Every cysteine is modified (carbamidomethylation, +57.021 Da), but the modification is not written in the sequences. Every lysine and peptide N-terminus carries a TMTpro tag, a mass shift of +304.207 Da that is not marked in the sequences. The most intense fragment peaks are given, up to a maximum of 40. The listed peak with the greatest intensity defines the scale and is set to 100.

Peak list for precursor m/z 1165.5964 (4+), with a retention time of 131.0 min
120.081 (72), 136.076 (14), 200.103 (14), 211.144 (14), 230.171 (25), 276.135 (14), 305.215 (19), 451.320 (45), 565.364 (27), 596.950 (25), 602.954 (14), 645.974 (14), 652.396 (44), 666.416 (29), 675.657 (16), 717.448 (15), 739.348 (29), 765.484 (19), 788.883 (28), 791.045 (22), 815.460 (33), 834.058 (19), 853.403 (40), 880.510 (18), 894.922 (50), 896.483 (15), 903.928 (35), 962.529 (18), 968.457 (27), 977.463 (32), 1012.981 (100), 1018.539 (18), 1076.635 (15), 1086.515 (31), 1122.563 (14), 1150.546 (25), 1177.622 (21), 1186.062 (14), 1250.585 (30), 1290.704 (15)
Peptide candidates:
  PEEVHHGEEEVETFAFQAEIAQLMSLIINTFYSNK (prob. 0.99)
Molecular formula: C198[13C]14H322N46[15N]4O65S
Calculated monoisotopic mass: 4658.3500 Da
Precursor error: +1.4 ppm
Intensity explained: 81%
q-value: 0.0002
Source protein: Heat shock protein HSP 90-beta (HSP90AB1, P08238)
Position in protein: 2-36
Taxon: Homo sapiens
Residues whose order the peaks leave open: P1-H5, H6-E10, I20-I27, N29-T30
Fragment assignments:
120.081 72 Imm-F
136.076 14 Imm-Y
200.103 14 int. QA
211.144 14 ?
230.171 25 ?
276.135 14 int. FQ
305.215 19 whole tag
451.320 45 y1
565.364 27 y2
596.950 25 ?
602.954 14 b13^3
645.974 14 ?
652.396 44 y3
666.416 29 ?
675.657 16 b15^3
717.448 15 ?
739.348 29 b10^2
765.484 19 ?
788.883 28 b11^2
791.045 22 b18^3
815.460 33 y4
834.058 19 b19^3
853.403 40 b12^2
880.510 18 ?
894.922 50 b13-18^2
896.483 15 b5
903.928 35 b13^2
962.529 18 y5
968.457 27 b14-18^2
977.463 32 b14^2
1012.981 100 b15^2
1018.539 18 ?
1076.635 15 ?
1086.515 31 b16^2
1122.563 14 ?
1150.546 25 b17^2
1177.622 21 y7
1186.062 14 b18^2
1250.585 30 b19^2
1290.704 15 y8

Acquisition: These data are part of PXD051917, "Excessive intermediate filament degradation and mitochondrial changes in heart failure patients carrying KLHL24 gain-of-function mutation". Sample species: Homo sapiens. Enzyme used for proteolysis: trypsin. Instrument: Orbitrap Exploris 480 (fragmentation by HCD).